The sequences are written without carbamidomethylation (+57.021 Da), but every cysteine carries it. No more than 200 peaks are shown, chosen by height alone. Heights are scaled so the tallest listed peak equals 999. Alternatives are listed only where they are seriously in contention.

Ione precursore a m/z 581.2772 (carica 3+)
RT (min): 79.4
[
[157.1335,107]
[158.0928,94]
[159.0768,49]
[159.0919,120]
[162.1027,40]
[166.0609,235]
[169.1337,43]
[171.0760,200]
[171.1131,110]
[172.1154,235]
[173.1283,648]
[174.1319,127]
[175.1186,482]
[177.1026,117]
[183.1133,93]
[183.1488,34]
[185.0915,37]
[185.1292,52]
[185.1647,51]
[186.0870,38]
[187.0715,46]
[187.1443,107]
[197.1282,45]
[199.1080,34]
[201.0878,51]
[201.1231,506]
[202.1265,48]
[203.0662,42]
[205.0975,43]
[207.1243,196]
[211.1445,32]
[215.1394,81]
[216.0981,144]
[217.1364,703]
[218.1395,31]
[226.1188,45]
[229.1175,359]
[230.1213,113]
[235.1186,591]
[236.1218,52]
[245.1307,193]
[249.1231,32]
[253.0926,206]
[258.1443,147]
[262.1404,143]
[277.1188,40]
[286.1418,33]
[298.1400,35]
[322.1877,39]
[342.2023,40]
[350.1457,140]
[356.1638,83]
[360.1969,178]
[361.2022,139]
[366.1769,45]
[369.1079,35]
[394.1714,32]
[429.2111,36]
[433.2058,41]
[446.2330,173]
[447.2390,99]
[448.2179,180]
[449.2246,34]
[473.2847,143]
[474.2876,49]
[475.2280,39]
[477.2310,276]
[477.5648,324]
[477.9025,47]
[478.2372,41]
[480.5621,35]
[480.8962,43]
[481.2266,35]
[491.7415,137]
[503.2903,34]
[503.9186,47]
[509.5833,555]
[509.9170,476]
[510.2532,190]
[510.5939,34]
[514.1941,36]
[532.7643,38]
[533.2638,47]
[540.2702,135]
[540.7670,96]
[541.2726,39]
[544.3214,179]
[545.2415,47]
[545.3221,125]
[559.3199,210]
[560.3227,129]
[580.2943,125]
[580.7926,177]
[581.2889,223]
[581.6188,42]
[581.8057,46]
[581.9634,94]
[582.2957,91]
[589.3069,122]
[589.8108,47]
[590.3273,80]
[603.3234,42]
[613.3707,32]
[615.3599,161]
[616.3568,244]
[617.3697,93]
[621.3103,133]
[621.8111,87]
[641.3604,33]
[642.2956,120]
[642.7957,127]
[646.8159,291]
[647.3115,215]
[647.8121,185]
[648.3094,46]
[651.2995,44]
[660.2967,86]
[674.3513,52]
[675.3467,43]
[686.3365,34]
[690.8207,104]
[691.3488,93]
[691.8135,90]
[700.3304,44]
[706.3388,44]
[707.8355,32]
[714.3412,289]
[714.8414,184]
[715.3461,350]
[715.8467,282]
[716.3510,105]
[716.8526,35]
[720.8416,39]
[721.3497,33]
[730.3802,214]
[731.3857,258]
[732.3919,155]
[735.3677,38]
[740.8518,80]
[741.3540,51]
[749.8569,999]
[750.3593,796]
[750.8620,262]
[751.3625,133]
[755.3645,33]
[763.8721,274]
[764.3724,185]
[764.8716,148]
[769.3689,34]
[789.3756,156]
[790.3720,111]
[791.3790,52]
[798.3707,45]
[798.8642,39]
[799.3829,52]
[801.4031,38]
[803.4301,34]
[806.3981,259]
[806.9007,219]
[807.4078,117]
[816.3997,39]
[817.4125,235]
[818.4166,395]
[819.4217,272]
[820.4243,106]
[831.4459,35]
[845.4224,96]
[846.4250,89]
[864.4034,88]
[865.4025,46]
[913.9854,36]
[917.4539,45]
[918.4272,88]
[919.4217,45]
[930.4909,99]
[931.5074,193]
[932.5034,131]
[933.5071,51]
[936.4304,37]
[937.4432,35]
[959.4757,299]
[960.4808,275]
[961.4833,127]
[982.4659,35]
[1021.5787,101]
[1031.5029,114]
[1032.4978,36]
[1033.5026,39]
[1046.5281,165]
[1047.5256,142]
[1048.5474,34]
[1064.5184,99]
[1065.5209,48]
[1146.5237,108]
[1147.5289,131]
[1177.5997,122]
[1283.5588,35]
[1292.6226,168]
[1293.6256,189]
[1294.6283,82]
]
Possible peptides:
1. SGAPHDLFTRPDWDK (90%)
PTMs: none
Elemental formula: C78H112N22O24
Error: -7.0 ppm
Matched intensity: 21%
Cleavages seen: 12 of 14
From protein: aspartate transaminase (SPO2144, Q5LRI4)
Protein's organism: Ruegeria pomeroyi
Neutral mass: 1740.810 Da
Order taken from the database: S1-G2, P11-D12
Matched peaks: immonium W (159.0919), b3 (216.0981), y2 (262.1404), y3 (448.2179), y3 isotope (449.2246), y12(3+) (509.5833), y12(3+) isotope (509.9170), y12(3+) 2nd isotope (510.2532), y8(2+) (532.7643), b10-NH3(2+) (533.2638), y4-H2O (545.2415), y9(2+) (589.3069), y9(2+) isotope (589.8108), y5-H2O (642.2956), y10(2+) (646.8159), y10(2+) isotope (647.3115), y10(2+) 2nd isotope (647.8121), y10(2+) 3rd isotope (648.3094), y5 (660.2967), y11-H2O(2+) (706.3388), y11(2+) (715.3461), y11(2+) isotope (715.8467), y11(2+) 2nd isotope (716.3510), y11(2+) 3rd isotope (716.8526), b13(2+) (740.8518), b13(2+) isotope (741.3540), y12-NH3(2+) (755.3645), y12(2+) (763.8721), y12(2+) isotope (764.3724), y12(2+) 2nd isotope (764.8716), b14(2+) (798.3707), y13(2+) (799.3829), y6 (816.3997), y7 (917.4539), y8 (1064.5184), y8 isotope (1065.5209), y9 (1177.5997), y10 (1292.6226), y10 isotope (1293.6256), y10 2nd isotope (1294.6283)
Probably co-isolated: LDLSDAALGQR (2+), giving y1 (175.1186), b2 (229.1175), b3 (342.2023), y3 (360.1969), y4 (473.2847), y5 (544.3214), y6 (615.3599), b7 (686.3365), y7 (730.3802), y8 (817.4125)

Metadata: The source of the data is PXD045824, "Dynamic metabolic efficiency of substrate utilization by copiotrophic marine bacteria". Species listed for the study: Alteromonas macleodii and Ruegeria pomeroyi DSS-3. Experimental condition: strain: DSS-3; material: cells; medium: acetate. Enzymatic digestion was performed using trypsin. Spectra were acquired on Orbitrap Fusion.